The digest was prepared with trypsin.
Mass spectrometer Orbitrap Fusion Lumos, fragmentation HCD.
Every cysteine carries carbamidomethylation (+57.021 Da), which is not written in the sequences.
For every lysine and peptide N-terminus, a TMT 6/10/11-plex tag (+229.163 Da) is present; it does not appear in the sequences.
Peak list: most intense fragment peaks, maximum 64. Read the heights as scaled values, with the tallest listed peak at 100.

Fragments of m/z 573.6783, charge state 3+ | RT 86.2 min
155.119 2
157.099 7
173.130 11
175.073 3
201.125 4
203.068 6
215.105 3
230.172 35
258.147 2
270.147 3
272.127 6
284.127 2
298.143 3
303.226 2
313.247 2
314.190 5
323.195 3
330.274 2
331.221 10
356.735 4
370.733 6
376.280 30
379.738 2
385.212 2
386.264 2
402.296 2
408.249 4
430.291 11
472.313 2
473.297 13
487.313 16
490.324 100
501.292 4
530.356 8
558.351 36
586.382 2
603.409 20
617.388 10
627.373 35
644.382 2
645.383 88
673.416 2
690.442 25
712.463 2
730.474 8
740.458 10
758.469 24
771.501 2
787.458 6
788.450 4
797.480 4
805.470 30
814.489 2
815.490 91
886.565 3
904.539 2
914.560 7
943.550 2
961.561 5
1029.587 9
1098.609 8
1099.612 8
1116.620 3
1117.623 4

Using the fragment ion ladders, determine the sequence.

The precursor has m/z 573.6783 and charge 3+, which gives a neutral mass of 1718.013 Da.

Reading the y ions from the C-terminus, with water plus a proton (19.018) as the start:
y1 376.280: +357.262 = K(+229.16)
y2 490.324: +114.044 = N
y3 603.409: +113.085 = L/I
y4 690.442: +87.033 = S
y5 805.470: +115.028 = D
y6 904.539: +99.069 = V
y7 961.561: +57.022 = G
From the final y ion to the full peptide (MH+): 757.46 = residues not identified by this step

The b ions, taken from the N-terminus, build up from a proton (1.007):
b1 331.221: +330.214 = T with the terminal +229.16
b2 430.291: +99.070 = V
b3 487.313: +57.022 = G
b4 558.351: +71.038 = A
b5 645.383: +87.032 = S
b6 758.469: +113.086 = L/I
b7 815.490: +57.021 = G
b8 914.560: +99.070 = V
b9 1029.587: +115.027 = D
b10 1116.620: +87.033 = S
Remaining mass between the last b ion and MH+ - H2O: 584.39 = residues not identified by this step

Calculated mass 1717.998 Da; matched peptide TVGASLGVDSLNK. The masses do not tell L from I, so that choice is not read from the ladders.

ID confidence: 0.99
Annotation:
int. VG: 157.10
int. SL-28: 173.13
int. DS-28: 175.07
int. SL: 201.13
int. DS: 203.07
int. VD: 215.11
tag ion: 230.17
int. SLG: 258.15
int. GVD: 272.13
a1: 303.23
b1: 331.22
y1: 376.28
int. LGVD: 385.21
a2: 402.30
b2: 430.29
y2-18: 472.31
y2-17: 473.30
b3: 487.31
y2: 490.32
a4: 530.36
b4: 558.35
y3-17: 586.38
y3: 603.41
a5: 617.39
b5-18: 627.37
b5: 645.38
y4-17: 673.42
y4: 690.44
a6: 730.47
b6-18: 740.46
b6: 758.47
y5-18: 787.46
y5-17: 788.45
b7-18: 797.48
y5: 805.47
b7: 815.49
a8: 886.57
y6: 904.54
b8: 914.56
y7-18: 943.55
y7: 961.56
b9: 1029.59
b10-18: 1098.61
b10-18+i: 1099.61
b10: 1116.62
b10+i: 1117.62